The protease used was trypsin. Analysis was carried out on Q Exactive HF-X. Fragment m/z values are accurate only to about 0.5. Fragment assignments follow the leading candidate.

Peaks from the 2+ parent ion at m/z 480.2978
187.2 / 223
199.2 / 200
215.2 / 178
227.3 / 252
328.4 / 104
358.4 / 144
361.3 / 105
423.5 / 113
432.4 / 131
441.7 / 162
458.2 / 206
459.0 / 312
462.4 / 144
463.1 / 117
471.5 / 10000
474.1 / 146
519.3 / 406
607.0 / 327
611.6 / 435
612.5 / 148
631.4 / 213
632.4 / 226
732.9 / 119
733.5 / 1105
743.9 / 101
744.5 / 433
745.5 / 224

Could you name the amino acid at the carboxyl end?
R = arginine.

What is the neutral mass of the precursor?
(m/z − 1.00728) × 2 = 958.581 Da.

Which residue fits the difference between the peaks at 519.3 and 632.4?
Between the peaks lies a gap of 113.1, matching leucine or isoleucine (L/I), for which the residue mass is 113.1.

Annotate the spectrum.
361.3 → y3
519.3 → y5
632.4 → y6
733.5 → y7
227.3 → b2
471.5 → prec-18(2+)

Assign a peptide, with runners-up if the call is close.
1. ILTISAVSR [confident, 99%]

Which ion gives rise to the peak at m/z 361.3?
m/z 361.3 is identified as y3, representing the last 3 residues (VSR), charge 1+.